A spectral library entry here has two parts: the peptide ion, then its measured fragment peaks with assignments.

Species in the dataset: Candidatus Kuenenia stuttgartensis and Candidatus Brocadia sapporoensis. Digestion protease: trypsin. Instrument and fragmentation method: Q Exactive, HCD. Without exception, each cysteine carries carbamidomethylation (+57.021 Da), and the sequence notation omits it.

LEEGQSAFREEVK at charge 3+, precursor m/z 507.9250
110.072 35
120.081 39 F immonium
129.066 7
129.103 100 y1-H2O
130.087 32 y1-NH3
131.118 27
136.076 28
143.119 40
145.098 7
147.113 48 y1
169.062 8
171.113 10
173.129 6
175.120 26
186.088 13
187.145 9
197.129 14
209.129 13
215.140 62 a2
225.124 23 b2-H2O
231.096 7
232.142 9
233.166 10
241.083 9
242.151 25
243.134 22 b2
246.182 22 y2
249.161 8
292.167 6
297.121 7 internal EGQ-H2O
315.131 6 internal EGQ
329.193 6
391.736 11
428.263 25
429.700 6
430.316 13
442.257 11
442.749 17
455.261 6
455.784 8
487.216 7
490.284 8
500.241 6
537.316 6
545.344 11
555.353 6
563.309 13
575.799 15 y10^2+
615.269 7
618.849 10
631.317 8 y11-H2O^2+
640.322 11 y11^2+
660.370 23 y5
704.845 6 y12^2+
773.455 49
782.464 8
807.440 7 y6
878.473 8 y7
884.489 6
905.402 7
965.508 19 y8
1006.460 6
1034.459 12
1163.496 6
Probability correct: 0.99

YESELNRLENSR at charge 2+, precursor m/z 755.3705
104.054 18
110.072 32
112.088 16 R-NH3 immonium
119.050 9
120.082 9
129.103 100
130.087 15
136.076 94 Y immonium
136.086 9
147.114 21
158.093 13 y1-NH3
159.114 9
169.134 22
171.114 11
175.120 60 y1
197.130 12
199.108 8
201.125 9
216.135 26
217.083 17 internal ES
226.157 8
229.120 7
240.099 8
242.152 8
244.094 17 internal EN
262.152 8 y2
265.120 47 a2
293.115 37 b2
315.168 9
325.152 13
325.187 12
326.184 9
327.169 13
332.196 8
344.196 16
359.122 21
359.167 10 y3-NH3
376.195 34 y3
380.147 9 b3
396.227 19
424.222 14
501.280 22 y8^2+
505.239 15 y4
509.191 8 b4
595.275 11
609.318 75 y10^2+
618.326 22 y5
654.360 8
724.400 14
738.350 15
746.365 19 parent-H2O^2+
746.859 37 parent-NH3^2+
781.344 8
795.371 8
871.441 23 y7-NH3
884.410 9
892.418 8 b7
924.469 11
984.517 14
1106.546 8 a9
1113.558 10
1134.551 9 b9
1200.588 17
1353.622 7
Probability correct: 0.99

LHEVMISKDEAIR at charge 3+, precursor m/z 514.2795
110.072 52 H immonium
120.081 17
129.066 7
129.103 100
130.087 14
133.061 21
136.076 48
140.054 5
141.103 7
142.123 10
143.119 6
147.113 18
157.135 8
158.093 5 y1-NH3
166.062 10
169.098 5
169.134 8
172.072 6
173.129 16
175.120 34 y1
185.093 8
185.130 6
185.166 21
186.125 6
187.145 38
197.130 19
199.181 26
201.124 20
213.161 9
215.140 20
216.136 6
217.138 8
223.156 10 a2
227.176 14
229.118 11
234.125 8
240.135 12 b4^2+
251.151 23 b2
260.079 8
267.108 7
273.119 7
298.179 8
310.180 6
312.179 11
380.196 8 b3
446.278 6
457.247 6
479.262 9 b4
488.288 13 y4
489.285 5
497.222 5 internal HEVM
557.326 15
577.301 8
603.311 22 y5
610.306 7 b5
611.297 7
670.309 5
690.383 7
713.433 52
803.468 12
818.439 17 y7
841.530 7
931.531 6 y8
1113.635 6
Probability correct: 0.99

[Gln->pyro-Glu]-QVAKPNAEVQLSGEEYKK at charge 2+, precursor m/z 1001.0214
145.840 4
147.113 12 y1
155.118 4
170.540 4
183.113 6 a2
200.140 83 internal AK
209.036 4
212.104 16 internal PN
274.104 8 internal SGE
275.209 23 y2
283.141 11 internal PNA
292.166 23 internal YK
295.181 4
316.116 8 internal GEE
384.190 6
395.157 9
403.151 7 internal SGEE
410.244 4 b4
412.185 17 internal PNAE
438.273 17 y3
470.324 5
503.282 5
507.296 8 b5
511.255 9 internal PNAEV
567.321 8 y4
604.319 8 b6-NH3
609.335 5
621.325 4 b6
639.319 9
692.380 7 b7
752.412 6
753.384 20 y6
796.419 11 y14^2+
821.422 11 b8
822.414 5 y7-H2O
840.413 25 y7
860.461 6 y15^2+
920.479 5 b9
935.486 5 y8-H2O
938.420 5
953.494 15 y8
964.371 6
982.427 4
983.456 5
992.509 9 parent-NH3^2+
1064.538 10 y9-NH3
1081.562 16 y9
1161.632 7 b11
1180.639 20 y10
1181.625 14
1309.665 16 y11
1380.706 13 y12
1445.698 7
1494.759 6 y13
1563.758 9 b15
1573.794 9 y14-H2O
1574.787 13 y14-NH3
1591.804 100 y14
1881.516 6
1984.407 6
Probability correct: 0.99

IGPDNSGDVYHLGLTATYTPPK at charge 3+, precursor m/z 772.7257
171.114 5 b2
175.120 2
183.114 2
185.093 5 internal PD-CO
195.114 3 internal PP
199.109 2 internal TP
199.181 2
213.088 14 internal PD
213.123 3 y4-NH3^2+
223.157 2 internal HL-CO
226.156 6 y2-H2O
230.078 2 internal DN
237.123 2
244.167 30 y2
251.151 3 internal HL
270.110 10 internal GPD
273.137 2 internal YH-CO
301.131 3 internal YH
323.209 7 y3-H2O
327.131 6 internal PDN
339.132 3
341.220 100 y3
374.132 2 internal DNSG
383.196 2 b4
384.155 3 internal GPDN
400.198 3 internal VYH
436.149 2
442.268 9 y4
454.160 2
480.211 2 b5-NH3
493.208 5
521.237 3
572.252 2
578.259 3 b11^2+
586.213 4 internal PDNSGD
649.865 5 y12^2+
685.339 3
706.379 4 y6
762.361 2
762.867 2
777.415 3 y7
831.327 2
848.341 2
855.421 2
866.955 2 y16^2+
867.457 3 y16^2+ isotope
878.467 6 y8
888.339 3
910.464 2 y17^2+
910.969 4 y17^2+ isotope
958.505 3
967.987 3
968.510 2
985.412 2
991.552 3 y9
1001.436 2
1025.008 3 y19^2+
1030.568 2 y10-H2O
1042.430 3
1048.573 20 y10
1155.511 3 b11
1161.654 9 y11
1298.715 4 y12
1461.762 4
Probability correct: 0.99